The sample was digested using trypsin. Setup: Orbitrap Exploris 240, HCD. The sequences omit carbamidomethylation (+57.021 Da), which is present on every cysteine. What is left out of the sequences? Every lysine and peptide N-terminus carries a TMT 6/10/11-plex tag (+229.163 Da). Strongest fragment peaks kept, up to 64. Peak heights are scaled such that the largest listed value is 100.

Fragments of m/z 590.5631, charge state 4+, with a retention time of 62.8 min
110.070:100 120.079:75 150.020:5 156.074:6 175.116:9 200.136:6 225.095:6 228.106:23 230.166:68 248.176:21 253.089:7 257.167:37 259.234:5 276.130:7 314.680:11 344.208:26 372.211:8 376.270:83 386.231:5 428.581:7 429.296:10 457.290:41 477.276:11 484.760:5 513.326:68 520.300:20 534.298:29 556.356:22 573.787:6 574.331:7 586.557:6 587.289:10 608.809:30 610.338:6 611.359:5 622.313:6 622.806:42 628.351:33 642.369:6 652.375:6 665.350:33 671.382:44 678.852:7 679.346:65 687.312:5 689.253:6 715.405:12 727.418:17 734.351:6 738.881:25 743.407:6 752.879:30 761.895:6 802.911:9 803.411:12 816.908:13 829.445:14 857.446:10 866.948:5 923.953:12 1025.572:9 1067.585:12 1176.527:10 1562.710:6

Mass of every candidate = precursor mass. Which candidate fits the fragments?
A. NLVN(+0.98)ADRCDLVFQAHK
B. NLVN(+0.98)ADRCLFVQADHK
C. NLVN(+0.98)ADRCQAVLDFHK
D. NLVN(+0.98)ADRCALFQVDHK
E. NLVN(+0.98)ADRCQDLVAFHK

Best fit: D
The b and y ion matches total 10 for A, 12 for B, 10 for C, 17 for D and 10 for E.

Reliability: 0.99
Peak identities: imm(H) 110.070, imm(F) 120.079, int DH-CO 225.095, tag ion 230.166, int DH 253.089, y2++ 257.167, int FQ 276.130, y3++ 314.680, b1 344.208, y1 376.270, a2 429.296, b2 457.290, y2 513.326, b3 556.356, b8++ 587.289, y3-H2O 610.338, b9++ 622.806, y3 628.351, b4 671.382, b10++ 679.346, y4 727.418, b11++ 752.879, b12++ 816.908, a6 829.445, b6 857.446, b14++ 923.953